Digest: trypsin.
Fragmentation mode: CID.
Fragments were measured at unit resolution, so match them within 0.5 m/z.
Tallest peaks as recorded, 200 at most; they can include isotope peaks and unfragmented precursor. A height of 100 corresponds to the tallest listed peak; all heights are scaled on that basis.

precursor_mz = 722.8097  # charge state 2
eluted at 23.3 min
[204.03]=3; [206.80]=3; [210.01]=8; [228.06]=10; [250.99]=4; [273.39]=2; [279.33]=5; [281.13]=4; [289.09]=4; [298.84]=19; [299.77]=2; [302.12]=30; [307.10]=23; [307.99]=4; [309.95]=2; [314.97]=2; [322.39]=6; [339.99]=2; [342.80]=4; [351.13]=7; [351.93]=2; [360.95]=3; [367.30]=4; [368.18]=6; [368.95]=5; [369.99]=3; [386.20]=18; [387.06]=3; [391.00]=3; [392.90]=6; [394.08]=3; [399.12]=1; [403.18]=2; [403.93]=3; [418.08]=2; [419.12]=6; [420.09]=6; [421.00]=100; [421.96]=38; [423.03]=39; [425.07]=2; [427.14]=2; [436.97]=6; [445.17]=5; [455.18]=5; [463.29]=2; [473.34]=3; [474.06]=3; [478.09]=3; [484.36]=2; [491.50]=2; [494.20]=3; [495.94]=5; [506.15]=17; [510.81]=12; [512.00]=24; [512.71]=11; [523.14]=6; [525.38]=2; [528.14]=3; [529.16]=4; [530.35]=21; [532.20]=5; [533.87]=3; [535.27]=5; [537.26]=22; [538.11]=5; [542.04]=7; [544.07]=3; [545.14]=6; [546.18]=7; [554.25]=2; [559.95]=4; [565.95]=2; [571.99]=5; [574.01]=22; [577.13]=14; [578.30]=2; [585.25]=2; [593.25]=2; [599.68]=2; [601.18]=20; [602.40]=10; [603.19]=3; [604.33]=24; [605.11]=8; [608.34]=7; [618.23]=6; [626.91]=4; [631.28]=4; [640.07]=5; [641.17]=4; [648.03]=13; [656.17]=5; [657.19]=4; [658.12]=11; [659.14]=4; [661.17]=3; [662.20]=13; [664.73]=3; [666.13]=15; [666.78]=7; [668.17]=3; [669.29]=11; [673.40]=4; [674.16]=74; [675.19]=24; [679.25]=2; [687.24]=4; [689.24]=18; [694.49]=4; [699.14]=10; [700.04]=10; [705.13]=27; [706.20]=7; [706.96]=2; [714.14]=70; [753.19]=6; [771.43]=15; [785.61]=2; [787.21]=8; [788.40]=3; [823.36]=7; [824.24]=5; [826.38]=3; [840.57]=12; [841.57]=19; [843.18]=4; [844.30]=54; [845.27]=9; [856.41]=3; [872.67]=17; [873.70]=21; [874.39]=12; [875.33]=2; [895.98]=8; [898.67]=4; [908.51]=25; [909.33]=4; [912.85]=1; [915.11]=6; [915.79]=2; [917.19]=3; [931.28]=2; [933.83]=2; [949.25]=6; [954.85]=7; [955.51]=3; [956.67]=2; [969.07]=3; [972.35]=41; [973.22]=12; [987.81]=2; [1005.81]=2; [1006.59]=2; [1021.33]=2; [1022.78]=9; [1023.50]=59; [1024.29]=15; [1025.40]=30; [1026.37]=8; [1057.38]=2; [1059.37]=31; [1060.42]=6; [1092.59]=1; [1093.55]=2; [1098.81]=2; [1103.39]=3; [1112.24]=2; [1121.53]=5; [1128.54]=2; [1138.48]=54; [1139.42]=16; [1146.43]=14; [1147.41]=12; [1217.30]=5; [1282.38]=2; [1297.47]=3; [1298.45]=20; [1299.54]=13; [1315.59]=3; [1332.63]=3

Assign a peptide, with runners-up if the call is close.
[Acetyl]-ANASSGAGIHDDC[Carbamidomethyl]K (99%)

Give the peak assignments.
- b_2-H2O, 210.01
- b_2, 228.06
- b_3-H2O, 281.13
- y_2-H2O, 289.09
- y_2, 307.10
- b_4-H2O, 368.18
- b_4, 386.20
- b_4 isotope, 387.06
- y_7 2+, 423.03
- a_5, 445.17
- b_5-H2O, 455.18
- y_10 2+ or b_6, 530.35
- y_4, 537.26
- y_4 isotope, 538.11
- b_7, 601.18
- y_5-H2O, 656.17
- b_8, 658.12
- b_8 isotope, 659.14
- y_5, 674.16
- y_5 isotope, 675.19
- precursor-H2O 2+, 714.14
- b_9, 771.43
- y_6, 787.21
- y_6 isotope, 788.40
- y_7, 844.30
- y_7 isotope, 845.27
- b_10, 908.51
- b_10 isotope, 909.33
- y_9, 972.35
- y_9 isotope, 973.22
- b_11, 1023.50
- y_10, 1059.37
- y_10 isotope, 1060.42
- b_12, 1138.48
- b_12 isotope, 1139.42
- y_11, 1146.43
- y_11 isotope, 1147.41
- b_13, 1298.45
- b_13 isotope, 1299.54

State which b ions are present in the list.
b2, b4, b7, b8, b9, b10, b11, b12 and b13.

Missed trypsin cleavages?
No missed sites.

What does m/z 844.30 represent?
The ion at m/z 844.30 is y_7, corresponding to the last 7 residues (GIHDDCK), charge 1+.

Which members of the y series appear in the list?
y2, y4, y5, y6, y7, y9, y10 and y11.